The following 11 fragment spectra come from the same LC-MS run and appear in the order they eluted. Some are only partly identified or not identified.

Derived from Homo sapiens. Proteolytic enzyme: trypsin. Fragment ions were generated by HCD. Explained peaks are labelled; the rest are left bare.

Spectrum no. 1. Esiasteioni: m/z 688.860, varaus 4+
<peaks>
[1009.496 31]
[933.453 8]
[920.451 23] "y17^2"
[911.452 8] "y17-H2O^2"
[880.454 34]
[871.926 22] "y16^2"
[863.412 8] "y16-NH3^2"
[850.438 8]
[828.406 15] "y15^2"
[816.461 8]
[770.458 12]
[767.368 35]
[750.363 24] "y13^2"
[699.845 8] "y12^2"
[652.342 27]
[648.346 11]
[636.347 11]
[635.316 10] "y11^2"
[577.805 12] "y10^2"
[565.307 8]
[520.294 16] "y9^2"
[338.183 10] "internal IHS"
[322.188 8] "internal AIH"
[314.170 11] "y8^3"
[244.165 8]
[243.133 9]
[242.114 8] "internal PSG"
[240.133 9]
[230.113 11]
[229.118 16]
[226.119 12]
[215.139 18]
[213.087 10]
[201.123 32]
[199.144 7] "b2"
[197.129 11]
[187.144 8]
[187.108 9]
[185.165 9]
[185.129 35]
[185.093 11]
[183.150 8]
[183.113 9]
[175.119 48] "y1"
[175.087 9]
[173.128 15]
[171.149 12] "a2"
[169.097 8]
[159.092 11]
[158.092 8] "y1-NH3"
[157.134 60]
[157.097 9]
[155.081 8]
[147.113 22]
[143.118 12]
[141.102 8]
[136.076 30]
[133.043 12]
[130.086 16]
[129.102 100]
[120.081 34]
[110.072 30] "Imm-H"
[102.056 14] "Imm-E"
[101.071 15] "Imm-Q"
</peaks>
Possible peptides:
- VVTQLTGTLPSGVTEDDVAIHSNSRR [90%]
Explained intensity: 29%
Protein match: BCAS3 microtubule associated cell migration factor (BCAS3, Q9H6U6)
Protein positions: 286-311

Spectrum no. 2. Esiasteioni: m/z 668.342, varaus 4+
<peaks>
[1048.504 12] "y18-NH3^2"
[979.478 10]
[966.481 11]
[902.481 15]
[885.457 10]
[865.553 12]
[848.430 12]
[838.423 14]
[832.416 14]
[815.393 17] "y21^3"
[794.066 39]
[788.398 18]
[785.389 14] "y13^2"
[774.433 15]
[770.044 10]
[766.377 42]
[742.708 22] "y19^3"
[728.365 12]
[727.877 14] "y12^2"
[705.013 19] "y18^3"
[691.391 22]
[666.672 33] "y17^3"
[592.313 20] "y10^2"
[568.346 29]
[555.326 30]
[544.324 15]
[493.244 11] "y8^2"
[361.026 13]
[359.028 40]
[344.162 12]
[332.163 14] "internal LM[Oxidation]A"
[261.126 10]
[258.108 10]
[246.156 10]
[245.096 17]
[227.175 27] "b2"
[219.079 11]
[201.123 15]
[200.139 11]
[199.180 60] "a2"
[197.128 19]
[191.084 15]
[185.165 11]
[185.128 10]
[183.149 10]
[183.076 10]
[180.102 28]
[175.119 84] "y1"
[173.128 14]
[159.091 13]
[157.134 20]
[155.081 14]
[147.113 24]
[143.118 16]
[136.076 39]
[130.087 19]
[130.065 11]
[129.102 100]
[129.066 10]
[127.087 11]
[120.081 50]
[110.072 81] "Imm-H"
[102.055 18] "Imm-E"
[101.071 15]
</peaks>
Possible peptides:
- ILM[Oxidation]AIDSELVDRDVVHTSEEARR [99%]
Explained intensity: 32%
Protein match: Exportin-T (XPOT, O43592)
Protein positions: 145-167

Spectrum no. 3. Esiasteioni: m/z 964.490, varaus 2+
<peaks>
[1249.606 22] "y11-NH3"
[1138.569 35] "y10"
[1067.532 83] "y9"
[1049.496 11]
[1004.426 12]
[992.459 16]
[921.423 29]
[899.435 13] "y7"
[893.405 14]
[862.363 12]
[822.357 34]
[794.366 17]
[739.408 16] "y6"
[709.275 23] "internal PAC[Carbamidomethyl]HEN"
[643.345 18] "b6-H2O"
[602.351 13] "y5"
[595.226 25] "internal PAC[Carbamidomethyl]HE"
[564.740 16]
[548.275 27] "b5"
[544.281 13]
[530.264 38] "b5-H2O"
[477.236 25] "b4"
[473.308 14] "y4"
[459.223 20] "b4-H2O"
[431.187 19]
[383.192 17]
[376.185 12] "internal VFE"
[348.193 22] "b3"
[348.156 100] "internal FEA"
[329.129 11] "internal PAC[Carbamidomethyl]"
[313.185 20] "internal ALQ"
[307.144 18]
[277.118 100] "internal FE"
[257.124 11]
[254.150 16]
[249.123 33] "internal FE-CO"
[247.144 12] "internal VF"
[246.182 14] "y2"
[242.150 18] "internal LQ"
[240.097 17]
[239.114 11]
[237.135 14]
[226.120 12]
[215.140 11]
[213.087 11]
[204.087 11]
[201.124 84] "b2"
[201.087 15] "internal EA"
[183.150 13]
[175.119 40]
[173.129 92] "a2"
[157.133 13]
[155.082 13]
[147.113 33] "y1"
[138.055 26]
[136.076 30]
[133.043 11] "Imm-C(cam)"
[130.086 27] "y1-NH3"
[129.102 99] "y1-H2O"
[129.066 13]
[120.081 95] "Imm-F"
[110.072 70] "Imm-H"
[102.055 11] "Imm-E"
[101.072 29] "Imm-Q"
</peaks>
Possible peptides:
- TVFEALQAPAC[Carbamidomethyl]HENLVK selected as M+1 [90%]
Explained intensity: 72%
Protein match: AP-2 complex subunit alpha-2 (AP2A2, O94973)
Protein positions: 481-497

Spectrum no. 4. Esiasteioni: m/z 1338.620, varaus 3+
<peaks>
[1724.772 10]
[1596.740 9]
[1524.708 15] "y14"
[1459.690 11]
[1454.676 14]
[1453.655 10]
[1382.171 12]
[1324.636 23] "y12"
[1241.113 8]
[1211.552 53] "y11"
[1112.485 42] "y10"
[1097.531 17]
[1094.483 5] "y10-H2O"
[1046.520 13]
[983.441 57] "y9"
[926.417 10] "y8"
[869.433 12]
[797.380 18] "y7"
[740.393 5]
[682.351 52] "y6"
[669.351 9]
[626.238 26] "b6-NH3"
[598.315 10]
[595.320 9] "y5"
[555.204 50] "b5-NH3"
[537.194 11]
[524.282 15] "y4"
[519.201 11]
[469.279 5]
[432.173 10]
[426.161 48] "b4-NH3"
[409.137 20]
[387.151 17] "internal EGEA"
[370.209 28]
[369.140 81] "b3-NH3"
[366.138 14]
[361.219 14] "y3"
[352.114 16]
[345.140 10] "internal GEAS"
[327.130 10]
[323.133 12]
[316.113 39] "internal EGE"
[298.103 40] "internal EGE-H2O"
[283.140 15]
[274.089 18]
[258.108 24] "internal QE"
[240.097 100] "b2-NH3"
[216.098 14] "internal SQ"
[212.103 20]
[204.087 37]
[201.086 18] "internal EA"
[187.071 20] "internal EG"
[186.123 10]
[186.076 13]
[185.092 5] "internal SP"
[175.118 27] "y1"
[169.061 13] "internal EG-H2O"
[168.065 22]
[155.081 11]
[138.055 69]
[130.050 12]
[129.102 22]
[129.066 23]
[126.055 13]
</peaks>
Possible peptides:
- QQEGEASSQDMTAQVTSPSGK[Carbamyl]VEAAEIVEGEDSAYSVR [80%]
- [Carbamyl]-QQEGEASSQDMTAQVTSPSGKVEAAEIVEGEDSAYSVR [10%]
Protein match: Filamin-C (FLNC, Q14315)
Protein positions: 2240-2277

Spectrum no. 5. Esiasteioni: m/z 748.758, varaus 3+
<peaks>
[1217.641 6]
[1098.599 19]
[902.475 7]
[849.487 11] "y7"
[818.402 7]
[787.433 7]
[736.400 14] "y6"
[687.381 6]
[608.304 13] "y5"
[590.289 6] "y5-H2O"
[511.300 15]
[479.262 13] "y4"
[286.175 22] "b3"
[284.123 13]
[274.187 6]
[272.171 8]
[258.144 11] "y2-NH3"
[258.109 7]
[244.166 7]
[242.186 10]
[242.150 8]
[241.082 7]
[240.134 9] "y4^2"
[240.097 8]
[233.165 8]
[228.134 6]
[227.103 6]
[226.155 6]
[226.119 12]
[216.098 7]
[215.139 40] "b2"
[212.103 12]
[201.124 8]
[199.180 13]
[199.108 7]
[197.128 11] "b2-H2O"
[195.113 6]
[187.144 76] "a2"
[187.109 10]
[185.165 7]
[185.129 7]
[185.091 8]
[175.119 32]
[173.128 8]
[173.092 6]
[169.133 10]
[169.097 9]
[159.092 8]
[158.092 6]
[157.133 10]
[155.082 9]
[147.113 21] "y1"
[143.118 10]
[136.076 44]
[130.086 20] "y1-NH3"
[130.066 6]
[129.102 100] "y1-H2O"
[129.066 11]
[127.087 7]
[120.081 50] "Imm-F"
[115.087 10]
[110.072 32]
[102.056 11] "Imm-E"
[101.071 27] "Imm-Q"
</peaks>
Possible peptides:
- TLALKLQEQEQLLKEGFQK [90%]
Explained intensity: 49%
Protein match: Guanylate-binding protein 1 (GBP1, P32455)
Protein positions: 549-567

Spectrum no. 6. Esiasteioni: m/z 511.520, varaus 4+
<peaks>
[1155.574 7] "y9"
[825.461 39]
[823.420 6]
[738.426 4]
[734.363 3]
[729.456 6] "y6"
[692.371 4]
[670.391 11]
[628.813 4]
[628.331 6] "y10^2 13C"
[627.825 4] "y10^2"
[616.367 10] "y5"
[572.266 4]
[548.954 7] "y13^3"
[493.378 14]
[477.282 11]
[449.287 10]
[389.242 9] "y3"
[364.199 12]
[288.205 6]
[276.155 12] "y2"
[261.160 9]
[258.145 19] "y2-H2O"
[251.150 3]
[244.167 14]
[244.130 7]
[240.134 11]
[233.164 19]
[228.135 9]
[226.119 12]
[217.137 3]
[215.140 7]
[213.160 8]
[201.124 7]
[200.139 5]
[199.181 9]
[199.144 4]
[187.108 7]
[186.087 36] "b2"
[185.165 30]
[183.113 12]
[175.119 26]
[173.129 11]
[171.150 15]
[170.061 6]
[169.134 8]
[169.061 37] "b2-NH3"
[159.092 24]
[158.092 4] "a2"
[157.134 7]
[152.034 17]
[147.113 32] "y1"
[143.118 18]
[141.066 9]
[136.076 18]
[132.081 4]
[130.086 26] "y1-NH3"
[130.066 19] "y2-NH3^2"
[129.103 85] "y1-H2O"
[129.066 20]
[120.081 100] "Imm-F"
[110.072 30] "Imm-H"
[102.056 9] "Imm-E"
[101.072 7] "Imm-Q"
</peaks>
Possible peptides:
- GQVLFDKVC[Carbamidomethyl]EHLNLLEK selected as M+1 [55%]
- GQVLFDKVC[Carbamidomethyl]EHLN[Deamidated]LLEK [30%]

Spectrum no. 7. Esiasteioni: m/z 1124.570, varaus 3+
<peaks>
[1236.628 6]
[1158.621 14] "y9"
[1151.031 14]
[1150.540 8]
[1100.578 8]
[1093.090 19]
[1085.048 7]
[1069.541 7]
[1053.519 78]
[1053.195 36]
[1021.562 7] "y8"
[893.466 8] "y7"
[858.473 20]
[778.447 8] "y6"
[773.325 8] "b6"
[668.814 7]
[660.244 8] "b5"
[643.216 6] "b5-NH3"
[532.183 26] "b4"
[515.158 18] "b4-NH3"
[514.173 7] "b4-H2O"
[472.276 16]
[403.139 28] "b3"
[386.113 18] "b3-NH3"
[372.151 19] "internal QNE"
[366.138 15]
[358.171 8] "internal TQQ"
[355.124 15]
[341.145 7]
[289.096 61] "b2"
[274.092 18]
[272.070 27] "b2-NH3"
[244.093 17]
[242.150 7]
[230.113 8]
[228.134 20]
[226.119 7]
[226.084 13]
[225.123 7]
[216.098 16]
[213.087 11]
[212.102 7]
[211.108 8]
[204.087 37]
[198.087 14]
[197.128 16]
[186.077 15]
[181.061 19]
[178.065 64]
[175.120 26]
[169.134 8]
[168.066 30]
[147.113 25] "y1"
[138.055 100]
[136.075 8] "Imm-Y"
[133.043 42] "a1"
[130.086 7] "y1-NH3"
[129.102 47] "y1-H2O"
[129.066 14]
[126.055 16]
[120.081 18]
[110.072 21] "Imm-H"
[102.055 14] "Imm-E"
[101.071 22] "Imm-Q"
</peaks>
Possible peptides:
- C[Carbamidomethyl]QNEQLQTAVTQQVSQIQQHKDQYNLLK selected as M+1 [80%]

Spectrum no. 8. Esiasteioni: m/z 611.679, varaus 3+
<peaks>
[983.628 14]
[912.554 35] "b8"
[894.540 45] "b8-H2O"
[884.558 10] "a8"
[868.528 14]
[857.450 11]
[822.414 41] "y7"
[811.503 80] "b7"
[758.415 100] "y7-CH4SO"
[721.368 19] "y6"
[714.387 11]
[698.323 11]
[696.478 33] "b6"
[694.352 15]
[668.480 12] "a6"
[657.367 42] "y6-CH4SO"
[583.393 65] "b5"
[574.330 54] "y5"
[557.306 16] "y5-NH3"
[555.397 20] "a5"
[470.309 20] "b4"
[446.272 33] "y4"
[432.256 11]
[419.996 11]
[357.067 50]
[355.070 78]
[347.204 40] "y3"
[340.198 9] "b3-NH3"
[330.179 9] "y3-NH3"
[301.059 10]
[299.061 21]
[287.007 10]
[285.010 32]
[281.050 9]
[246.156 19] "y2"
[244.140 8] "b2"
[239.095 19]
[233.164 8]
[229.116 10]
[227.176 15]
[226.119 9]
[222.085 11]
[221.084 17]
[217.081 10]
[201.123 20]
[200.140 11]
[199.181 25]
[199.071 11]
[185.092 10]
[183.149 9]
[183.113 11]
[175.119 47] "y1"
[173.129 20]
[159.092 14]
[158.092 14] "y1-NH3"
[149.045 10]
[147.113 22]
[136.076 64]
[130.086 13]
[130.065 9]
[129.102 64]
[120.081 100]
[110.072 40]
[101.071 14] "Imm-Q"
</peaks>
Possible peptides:
- SRLLLLDTVTM[Oxidation]QVTAR [99%]
Explained intensity: 48%
Protein match: Coatomer subunit gamma-1 (COPG1, Q9Y678)
Protein positions: 844-859

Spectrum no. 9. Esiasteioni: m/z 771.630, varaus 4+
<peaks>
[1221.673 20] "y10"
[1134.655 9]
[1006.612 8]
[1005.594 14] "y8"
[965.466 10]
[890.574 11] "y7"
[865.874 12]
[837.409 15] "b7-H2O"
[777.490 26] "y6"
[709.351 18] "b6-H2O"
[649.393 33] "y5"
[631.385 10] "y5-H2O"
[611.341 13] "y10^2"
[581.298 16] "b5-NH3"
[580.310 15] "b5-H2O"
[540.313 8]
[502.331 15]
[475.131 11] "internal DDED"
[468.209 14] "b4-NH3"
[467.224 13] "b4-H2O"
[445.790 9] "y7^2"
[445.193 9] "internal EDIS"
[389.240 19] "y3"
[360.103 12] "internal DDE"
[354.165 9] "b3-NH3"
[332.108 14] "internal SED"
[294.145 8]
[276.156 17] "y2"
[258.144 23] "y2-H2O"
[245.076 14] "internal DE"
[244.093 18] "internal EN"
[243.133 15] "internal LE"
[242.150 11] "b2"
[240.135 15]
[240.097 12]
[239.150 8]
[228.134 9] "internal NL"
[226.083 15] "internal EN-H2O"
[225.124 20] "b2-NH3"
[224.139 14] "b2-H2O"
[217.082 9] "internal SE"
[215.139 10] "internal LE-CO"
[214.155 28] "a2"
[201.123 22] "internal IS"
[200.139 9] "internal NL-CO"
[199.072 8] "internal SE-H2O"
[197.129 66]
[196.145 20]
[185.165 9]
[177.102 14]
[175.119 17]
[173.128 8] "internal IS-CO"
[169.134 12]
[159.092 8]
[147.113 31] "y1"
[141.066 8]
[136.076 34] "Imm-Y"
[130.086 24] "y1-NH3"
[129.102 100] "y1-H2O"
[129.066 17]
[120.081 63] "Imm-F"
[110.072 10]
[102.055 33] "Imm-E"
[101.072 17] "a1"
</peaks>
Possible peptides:
- QLENLEQQ[Deamidated]KYDDEDISEDIKFLLEK [40%]
- QLENLEQQKYDDEDISEDIKFLLEK selected as M+1 [35%]
- QLENLEQ[Deamidated]QKYDDEDISEDIKFLLEK [15%]
Protein match: V-type proton ATPase subunit H (ATP6V1H, Q9UI12)
Protein positions: 317-341

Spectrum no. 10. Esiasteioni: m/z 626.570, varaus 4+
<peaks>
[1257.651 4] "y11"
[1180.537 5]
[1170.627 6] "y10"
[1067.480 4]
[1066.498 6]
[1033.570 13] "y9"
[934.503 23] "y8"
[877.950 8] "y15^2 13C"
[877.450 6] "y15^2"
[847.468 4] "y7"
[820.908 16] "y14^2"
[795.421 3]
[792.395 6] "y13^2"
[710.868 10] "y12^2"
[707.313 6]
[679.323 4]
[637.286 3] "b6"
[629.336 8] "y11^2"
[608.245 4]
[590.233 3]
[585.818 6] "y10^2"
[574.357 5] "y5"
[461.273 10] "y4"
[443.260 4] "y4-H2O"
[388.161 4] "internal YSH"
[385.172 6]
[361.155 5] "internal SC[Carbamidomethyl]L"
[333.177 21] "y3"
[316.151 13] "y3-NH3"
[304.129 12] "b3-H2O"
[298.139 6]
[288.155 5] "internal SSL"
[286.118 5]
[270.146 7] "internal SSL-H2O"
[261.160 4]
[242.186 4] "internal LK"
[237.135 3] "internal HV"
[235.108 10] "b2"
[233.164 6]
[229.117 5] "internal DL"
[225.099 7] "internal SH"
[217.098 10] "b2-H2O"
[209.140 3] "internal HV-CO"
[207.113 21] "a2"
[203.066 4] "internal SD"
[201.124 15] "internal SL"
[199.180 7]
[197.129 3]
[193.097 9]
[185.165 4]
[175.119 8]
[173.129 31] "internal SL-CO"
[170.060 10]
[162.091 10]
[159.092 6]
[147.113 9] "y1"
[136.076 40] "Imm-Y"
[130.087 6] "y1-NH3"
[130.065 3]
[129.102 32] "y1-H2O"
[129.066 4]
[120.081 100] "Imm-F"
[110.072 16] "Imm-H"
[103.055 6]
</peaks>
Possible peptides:
- FSSLSDLIGYYSHVSC[Carbamidomethyl]LLKGEK [99%]
Explained intensity: 80%
Protein match: Ras GTPase-activating protein 1 (RASA1, P20936)
Protein positions: 246-267

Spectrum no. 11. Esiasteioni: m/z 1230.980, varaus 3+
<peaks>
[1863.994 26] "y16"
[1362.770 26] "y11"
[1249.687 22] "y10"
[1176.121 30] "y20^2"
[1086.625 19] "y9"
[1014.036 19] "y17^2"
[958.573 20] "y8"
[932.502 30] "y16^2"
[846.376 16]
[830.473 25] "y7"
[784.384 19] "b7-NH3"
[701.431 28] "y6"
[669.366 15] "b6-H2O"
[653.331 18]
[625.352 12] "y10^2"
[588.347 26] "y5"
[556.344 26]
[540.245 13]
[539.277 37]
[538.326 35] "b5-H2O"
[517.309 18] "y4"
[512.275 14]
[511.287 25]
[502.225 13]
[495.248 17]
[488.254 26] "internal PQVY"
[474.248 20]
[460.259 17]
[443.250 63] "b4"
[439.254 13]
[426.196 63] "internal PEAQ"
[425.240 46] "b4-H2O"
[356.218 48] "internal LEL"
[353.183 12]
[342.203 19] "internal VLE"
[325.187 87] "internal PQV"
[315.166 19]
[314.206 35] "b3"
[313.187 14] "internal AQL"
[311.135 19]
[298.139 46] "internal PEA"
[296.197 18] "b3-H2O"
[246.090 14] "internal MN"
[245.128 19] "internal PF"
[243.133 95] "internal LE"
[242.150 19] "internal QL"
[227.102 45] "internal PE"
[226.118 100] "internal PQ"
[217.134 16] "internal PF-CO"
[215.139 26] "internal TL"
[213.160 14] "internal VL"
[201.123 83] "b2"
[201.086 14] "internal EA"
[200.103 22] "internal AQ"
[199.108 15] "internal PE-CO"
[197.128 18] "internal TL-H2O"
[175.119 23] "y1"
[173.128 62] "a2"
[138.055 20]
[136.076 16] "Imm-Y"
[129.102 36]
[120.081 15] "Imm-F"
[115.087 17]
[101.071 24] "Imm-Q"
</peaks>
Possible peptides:
- TVLELMNPEAQLPQVYPFAADLYQKELATLQR selected as M+1 [85%]
Explained intensity: 81%
Protein match: Ras GTPase-activating-like protein IQGAP1 (IQGAP1, P46940)
Protein positions: 407-438